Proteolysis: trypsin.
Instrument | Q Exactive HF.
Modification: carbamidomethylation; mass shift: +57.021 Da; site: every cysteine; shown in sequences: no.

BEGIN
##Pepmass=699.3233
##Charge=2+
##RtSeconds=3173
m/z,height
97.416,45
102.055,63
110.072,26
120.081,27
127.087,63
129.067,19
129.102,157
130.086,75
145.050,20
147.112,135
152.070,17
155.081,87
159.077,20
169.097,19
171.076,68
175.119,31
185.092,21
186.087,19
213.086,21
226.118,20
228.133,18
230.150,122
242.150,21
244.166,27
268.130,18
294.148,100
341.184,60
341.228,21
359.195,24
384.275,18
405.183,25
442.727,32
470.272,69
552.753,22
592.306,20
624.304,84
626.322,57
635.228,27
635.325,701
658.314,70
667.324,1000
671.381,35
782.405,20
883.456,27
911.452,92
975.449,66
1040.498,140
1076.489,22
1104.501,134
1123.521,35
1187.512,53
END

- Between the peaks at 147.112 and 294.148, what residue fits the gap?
  The observed gap, 147.036, agrees with the residue mass of methionine (M) with oxidation, 147.035.

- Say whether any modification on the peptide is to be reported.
  Yes. Modification list: oxidation on M7 and oxidation on M10.

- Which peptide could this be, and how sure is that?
  RALETQM(+15.99)EEM(+15.99)K (confidence 99%)

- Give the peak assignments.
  {"147.11": "y1", "294.15": "y2", "341.23": "b3", "470.27": "b4", "975.45": "b8", "1104.50": "b9", "552.75": "b9^2", "129.10": "y1-18", "130.09": "y1-17", "230.15": "y2-64", "359.20": "y3-64", "405.18": "y3-18", "341.18": "b6-18^2", "911.45": "b8-64", "1040.50": "b9-64", "667.32": "prec-64^2", "102.06": "immonium E"}

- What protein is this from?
  Myosin-11 (Myh11, O08638), residues 1535 to 1545.

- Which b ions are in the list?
  b3, b4, b8 and b9.

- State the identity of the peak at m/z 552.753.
  m/z 552.753 is b9^2: the first 9 residues (RALETQMEE), charge 2+.

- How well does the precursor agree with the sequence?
  Calculated m/z: 699.3236; error: -0.4 ppm.